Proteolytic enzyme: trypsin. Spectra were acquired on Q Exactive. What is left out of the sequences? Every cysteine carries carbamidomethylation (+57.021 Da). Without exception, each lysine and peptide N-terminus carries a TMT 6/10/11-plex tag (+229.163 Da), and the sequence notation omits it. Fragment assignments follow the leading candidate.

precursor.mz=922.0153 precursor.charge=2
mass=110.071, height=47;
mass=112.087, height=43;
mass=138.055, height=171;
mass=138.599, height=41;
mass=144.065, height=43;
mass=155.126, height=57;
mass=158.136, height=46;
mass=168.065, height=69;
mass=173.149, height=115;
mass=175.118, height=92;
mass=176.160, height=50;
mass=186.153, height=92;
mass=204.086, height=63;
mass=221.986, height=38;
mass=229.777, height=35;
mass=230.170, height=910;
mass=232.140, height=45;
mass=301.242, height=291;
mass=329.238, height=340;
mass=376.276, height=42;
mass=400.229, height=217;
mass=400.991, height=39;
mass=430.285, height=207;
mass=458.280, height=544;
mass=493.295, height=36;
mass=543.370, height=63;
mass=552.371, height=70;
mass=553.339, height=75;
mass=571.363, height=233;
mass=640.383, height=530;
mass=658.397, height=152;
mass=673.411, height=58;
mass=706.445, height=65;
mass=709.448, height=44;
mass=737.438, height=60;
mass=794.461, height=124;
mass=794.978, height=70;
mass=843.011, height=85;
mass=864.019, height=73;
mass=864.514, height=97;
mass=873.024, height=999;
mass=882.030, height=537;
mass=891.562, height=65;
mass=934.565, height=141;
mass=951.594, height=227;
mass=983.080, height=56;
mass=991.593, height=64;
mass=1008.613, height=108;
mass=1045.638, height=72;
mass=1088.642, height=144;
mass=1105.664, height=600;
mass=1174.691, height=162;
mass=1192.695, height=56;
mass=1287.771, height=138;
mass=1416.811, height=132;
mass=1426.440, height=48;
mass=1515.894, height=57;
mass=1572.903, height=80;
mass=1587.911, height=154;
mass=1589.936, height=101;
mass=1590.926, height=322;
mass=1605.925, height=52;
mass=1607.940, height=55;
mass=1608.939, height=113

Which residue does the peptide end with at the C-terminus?
Arginine [R].

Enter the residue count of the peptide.
Length: 13 residues.

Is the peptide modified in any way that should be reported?
Yes, namely phosphorylation on S4.

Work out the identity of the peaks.
* 175.118 = y1 +R
* 232.140 = y2 +G
* 400.229 = y4 +PA
* 951.594 = y7 +PPK
* 1008.613 = y8 +G
* 1105.664 = y9 +P
* 553.339 = y9^2+
* 329.238 = b1 +V
* 458.280 = b2 +E
* 571.363 = b3 +L
* 934.565 = y7-NH3
* 991.593 = y8-NH3
* 1088.642 = y9-NH3
* 1174.691 = y10-H3PO4
* 1287.771 = y11-H3PO4
* 1416.811 = y12-H3PO4
* 640.383 = b4-H3PO4
* 737.438 = b5-H3PO4
* 794.461 = b6-H3PO4
* 673.411 = b9-H3PO4^2+
* 301.242 = a1
* 430.285 = a2
* 543.370 = a3
* 873.024 = parent-H3PO4^2+
* 552.371 = int PPK
* 706.445 = int PGPPK
* 112.087 = imm R-NH3
* 230.170 = cleaved tag

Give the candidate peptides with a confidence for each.
VELS[+79.9663]PGPPKPAGR (99%)

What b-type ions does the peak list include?
b1, b2 and b3.